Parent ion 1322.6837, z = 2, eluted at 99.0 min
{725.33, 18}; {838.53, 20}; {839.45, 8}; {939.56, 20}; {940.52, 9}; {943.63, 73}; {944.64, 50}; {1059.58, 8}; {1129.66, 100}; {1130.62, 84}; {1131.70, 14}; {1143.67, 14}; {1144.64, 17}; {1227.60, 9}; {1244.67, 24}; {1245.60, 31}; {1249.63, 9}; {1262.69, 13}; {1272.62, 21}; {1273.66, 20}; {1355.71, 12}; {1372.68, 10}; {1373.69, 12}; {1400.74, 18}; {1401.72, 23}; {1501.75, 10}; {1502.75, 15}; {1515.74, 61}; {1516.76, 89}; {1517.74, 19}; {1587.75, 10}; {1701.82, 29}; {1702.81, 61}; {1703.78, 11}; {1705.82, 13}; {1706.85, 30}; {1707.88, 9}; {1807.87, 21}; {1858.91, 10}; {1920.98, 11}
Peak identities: 725.33 b4 | 838.53 b5 | 839.45 b5 iso1 | 939.56 b6 | 940.52 b6 iso1 | 943.63 y9 | 944.64 y9 iso1 | 1059.58 y20-18^2+ | 1129.66 y11 | 1130.62 y11 iso1 | 1143.67 b8 | 1227.60 y12-17 | 1244.67 y12 | 1272.62 b9 | 1273.66 b9 iso1 | 1355.71 y13-17 | 1372.68 y13 or a10 | 1400.74 b10 | 1501.75 y14 | 1515.74 b11 | 1701.82 b13 | 1705.82 y16
Leading candidate: [TMTpro]-FGSELTGFEQDADGVTAVLLDR (probable)
Modifications: a TMTpro tag on the N-terminus | Molecular formula: C110[13C]7H183N27[15N]2O40 | Precursor error: +6.6 ppm | Matched intensity: 61% | Protein match: Monooxygenase (KY5_6676, A0A291QJQ1) | Position in protein: 134-155 | Taxon: Streptomyces formicae

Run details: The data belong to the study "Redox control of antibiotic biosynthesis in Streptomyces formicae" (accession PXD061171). Sample: Streptomyces formicae. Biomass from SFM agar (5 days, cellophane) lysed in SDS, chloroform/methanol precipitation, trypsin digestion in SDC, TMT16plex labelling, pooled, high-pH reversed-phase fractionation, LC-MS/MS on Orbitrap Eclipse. Sample details: material: whole-cell biomass; medium: SFM agar; time: 5 days growth. The digestion used trypsin. Instrument: Orbitrap Eclipse (fragmentation by CID). The fragment scans are low resolution (about ±0.5 m/z).